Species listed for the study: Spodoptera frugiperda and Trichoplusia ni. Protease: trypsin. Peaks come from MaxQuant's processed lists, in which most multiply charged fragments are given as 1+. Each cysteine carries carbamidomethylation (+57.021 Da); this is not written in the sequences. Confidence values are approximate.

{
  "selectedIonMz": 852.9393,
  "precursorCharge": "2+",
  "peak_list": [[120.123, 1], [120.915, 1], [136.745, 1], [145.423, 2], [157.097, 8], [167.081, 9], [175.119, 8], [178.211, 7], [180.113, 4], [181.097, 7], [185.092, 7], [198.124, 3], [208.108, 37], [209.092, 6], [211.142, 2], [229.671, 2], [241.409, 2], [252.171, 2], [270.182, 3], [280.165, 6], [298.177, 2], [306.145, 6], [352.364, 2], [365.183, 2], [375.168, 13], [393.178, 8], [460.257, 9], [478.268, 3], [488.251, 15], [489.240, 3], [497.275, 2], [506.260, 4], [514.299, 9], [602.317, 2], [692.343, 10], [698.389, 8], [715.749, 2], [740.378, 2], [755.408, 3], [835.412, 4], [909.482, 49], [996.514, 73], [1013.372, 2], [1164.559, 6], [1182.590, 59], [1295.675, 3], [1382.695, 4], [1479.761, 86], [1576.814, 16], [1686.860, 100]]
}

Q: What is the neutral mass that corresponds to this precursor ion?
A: 1703.864 Da, obtained as 2 × (m/z − 1.00728).

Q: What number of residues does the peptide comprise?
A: 16 residues in total.

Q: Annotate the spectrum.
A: 175.119 y1, 514.299 y4, 698.389 y6, 755.408 y7, 909.482 y9, 996.514 y10, 1182.590 y11, 1295.675 y12, 1382.695 y13, 1479.761 y14, 740.378 y14²⁺, 1576.814 y15, 497.275 y4-NH3, 208.108 b2-H2O, 209.092 b2-NH3, 306.145 b3-NH3, 393.178 b4-NH3, 506.260 b5-NH3, 692.343 b6-NH3, 835.412 b8-H2O, 198.124 a2, 157.097 internal PS-CO, 167.081 internal PS-H2O, 185.092 internal PS, 211.142 internal PL, 280.165 internal PSL-H2O, 298.177 internal PSL

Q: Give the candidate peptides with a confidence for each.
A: {"QPPSLWSGPGPSPLER": "99%"}

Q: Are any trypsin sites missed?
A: No.

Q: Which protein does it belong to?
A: Nonsense-mediated mRNA decay factor SMG7 isoform X1 (LOC118263118, A0A9R0CVN6, Spodoptera frugiperda), residues 1131 to 1146 (not unique: other genes encoding it, 2).

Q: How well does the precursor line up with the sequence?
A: With a calculated m/z of 852.9388, the error comes to +0.5 ppm.

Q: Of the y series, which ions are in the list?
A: y1, y4, y6, y7, y9, y10, y11, y12, y13, y14 and y15.